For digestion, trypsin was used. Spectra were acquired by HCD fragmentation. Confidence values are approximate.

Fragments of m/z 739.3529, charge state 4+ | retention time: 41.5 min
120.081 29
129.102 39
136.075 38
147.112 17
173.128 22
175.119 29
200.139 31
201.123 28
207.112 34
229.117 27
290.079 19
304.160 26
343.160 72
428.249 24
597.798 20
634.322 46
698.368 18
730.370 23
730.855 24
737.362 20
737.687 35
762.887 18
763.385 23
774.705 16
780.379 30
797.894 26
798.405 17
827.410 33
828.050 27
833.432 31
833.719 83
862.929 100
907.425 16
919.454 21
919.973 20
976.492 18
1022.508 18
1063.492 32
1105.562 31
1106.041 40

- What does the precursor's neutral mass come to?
  (m/z − 1.00728) × 4 = 2953.382 Da.

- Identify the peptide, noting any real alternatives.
  LDNIC(+57.02)ESGNNIAEEKPQNRPEIEER (0.99)

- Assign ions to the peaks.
  175.119 y1, 304.160 y2, 634.322 y10++, 698.368 y11++, 762.887 y12++, 827.410 y13++, 862.929 y14++, 976.492 y16++, 737.362 y19+++, 780.379 y20+++, 833.719 y21+++, 229.117 b2, 343.160 b3, 201.123 a2, 290.079 int C(+57.02)E, 763.385 y12++ 13C

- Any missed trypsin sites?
  The peptide contains none.

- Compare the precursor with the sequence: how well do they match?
  The theoretical value, m/z 739.3532, yields a relative error of -0.4 ppm.

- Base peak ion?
  What appears at m/z 862.929 is y14++, namely the last 14 residues (AEEKPQNRPEIEER), charge 2+.